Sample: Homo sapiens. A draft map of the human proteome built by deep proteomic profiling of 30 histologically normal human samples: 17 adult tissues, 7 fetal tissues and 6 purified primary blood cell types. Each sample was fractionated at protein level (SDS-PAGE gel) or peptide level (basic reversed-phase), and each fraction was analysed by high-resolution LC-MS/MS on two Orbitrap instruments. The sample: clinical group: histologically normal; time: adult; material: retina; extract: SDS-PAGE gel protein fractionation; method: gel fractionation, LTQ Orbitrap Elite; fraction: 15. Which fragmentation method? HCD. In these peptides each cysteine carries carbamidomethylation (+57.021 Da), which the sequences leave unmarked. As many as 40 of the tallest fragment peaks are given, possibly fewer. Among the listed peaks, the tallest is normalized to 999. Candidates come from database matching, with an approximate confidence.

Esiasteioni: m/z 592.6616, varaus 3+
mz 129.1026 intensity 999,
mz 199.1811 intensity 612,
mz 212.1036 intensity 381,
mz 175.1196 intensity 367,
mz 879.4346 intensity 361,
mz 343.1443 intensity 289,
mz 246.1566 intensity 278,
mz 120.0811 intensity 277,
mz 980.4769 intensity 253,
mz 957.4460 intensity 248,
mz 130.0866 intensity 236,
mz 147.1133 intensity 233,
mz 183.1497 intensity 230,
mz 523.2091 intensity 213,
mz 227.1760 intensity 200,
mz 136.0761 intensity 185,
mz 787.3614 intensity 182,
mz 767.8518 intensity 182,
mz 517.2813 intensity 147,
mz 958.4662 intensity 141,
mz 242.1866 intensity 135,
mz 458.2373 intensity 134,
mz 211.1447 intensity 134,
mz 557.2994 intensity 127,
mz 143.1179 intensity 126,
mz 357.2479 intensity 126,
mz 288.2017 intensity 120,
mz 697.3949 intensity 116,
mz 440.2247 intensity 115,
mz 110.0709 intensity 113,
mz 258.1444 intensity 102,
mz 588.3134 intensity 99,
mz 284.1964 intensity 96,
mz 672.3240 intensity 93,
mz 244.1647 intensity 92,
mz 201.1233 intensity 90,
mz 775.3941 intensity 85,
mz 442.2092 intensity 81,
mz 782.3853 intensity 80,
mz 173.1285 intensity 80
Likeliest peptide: LLKPNMVTPGHACPIK
Probability correct: 99%
Modified residues: only the fixed ones | Elemental formula: C79H134N22O20S2 | Error: +2.4 ppm | Share of listed intensity explained: 49% | Bond coverage: 9 of 15 | Source protein: Fructose-bisphosphate aldolase C (ALDOC, P09972) | Organism: Homo sapiens | Neutral mass: 1774.963 Da | Order not fixed by the main ion series: K3-M6, G10-H11, P14-I15
Peak assignments:
mz 129.1026 intensity 999 y1-H2O,
mz 199.1811 intensity 612 a2,
mz 212.1036 intensity 381 unassigned,
mz 175.1196 intensity 367 unassigned,
mz 879.4346 intensity 361 y8,
mz 343.1443 intensity 289 unassigned,
mz 246.1566 intensity 278 unassigned,
mz 120.0811 intensity 277 unassigned,
mz 980.4769 intensity 253 y9,
mz 957.4460 intensity 248 unassigned,
mz 130.0866 intensity 236 y1-NH3,
mz 147.1133 intensity 233 y1,
mz 183.1497 intensity 230 unassigned,
mz 523.2091 intensity 213 unassigned,
mz 227.1760 intensity 200 b2,
mz 136.0761 intensity 185 unassigned,
mz 787.3614 intensity 182 unassigned,
mz 767.8518 intensity 182 unassigned,
mz 517.2813 intensity 147 y4,
mz 958.4662 intensity 141 unassigned,
mz 242.1866 intensity 135 y2-H2O,
mz 458.2373 intensity 134 unassigned,
mz 211.1447 intensity 134 unassigned,
mz 557.2994 intensity 127 unassigned,
mz 143.1179 intensity 126 unassigned,
mz 357.2479 intensity 126 y3,
mz 288.2017 intensity 120 unassigned,
mz 697.3949 intensity 116 b6,
mz 440.2247 intensity 115 y8++,
mz 110.0709 intensity 113 imm(H),
mz 258.1444 intensity 102 unassigned,
mz 588.3134 intensity 99 y5,
mz 284.1964 intensity 96 unassigned,
mz 672.3240 intensity 93 unassigned,
mz 244.1647 intensity 92 unassigned,
mz 201.1233 intensity 90 unassigned,
mz 775.3941 intensity 85 y14++,
mz 442.2092 intensity 81 PNMV internal,
mz 782.3853 intensity 80 y7,
mz 173.1285 intensity 80 unassigned